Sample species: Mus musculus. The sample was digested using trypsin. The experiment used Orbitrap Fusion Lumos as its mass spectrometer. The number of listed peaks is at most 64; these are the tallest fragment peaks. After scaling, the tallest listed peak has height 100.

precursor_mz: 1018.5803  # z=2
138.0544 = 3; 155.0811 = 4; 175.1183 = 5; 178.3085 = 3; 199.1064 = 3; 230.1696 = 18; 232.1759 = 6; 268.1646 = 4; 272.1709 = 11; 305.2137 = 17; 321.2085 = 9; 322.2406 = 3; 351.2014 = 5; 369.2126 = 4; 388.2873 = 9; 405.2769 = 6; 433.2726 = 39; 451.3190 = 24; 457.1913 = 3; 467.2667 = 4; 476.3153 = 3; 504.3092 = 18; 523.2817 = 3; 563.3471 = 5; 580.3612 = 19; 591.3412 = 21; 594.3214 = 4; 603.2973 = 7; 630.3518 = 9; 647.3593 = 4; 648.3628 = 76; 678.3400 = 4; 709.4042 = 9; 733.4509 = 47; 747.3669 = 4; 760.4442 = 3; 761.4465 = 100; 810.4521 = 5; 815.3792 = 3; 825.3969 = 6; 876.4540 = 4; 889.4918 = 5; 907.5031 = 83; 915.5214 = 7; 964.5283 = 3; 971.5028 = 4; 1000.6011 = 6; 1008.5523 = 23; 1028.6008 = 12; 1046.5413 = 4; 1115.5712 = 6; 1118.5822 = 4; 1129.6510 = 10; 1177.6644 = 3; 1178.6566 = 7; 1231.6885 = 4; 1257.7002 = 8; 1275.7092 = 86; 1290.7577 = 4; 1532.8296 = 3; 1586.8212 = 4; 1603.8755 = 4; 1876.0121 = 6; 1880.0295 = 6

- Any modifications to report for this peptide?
  Yes, record a TMTpro tag on the N-terminus and a TMTpro tag on K14.

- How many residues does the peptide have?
  It has 14 residues.

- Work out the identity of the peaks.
  451.3190 y1 +K(tmtpro) | 580.3612 y2 +E | 709.4042 y3 +E | 810.4521 y4 +T | 907.5031 y5 +P | 1008.5523 y6 +T | 1178.6566 y8 +GL | 1275.7092 y9 +P | 1603.8755 y13 | 433.2726 b1 +(tmtpro)-Q | 504.3092 b2 +A | 591.3412 b3 +S | 648.3628 b4 +G | 761.4465 b5 +I | 915.5214 b7 +PG | 1028.6008 b8 +L | 1129.6510 b9 +T | 889.4918 y5-H2O | 1257.7002 y9-H2O | 630.3518 b4-H2O | 405.2769 a1 | 476.3153 a2 | 563.3471 a3 | 733.4509 a5 | 155.0811 internal PG | 199.1064 internal TP | 268.1646 internal GIP | 369.2126 internal PGLT | 457.1913 internal PTEE | 305.2137 whole tag

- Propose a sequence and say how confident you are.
  (tmtpro)-QASGIPGLTPTEEK(tmtpro) (99%)

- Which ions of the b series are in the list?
  b1, b2, b3, b4, b5, b7, b8 and b9.

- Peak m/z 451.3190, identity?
  It is y1 at m/z 451.3190: the last residue (K), charge 1+.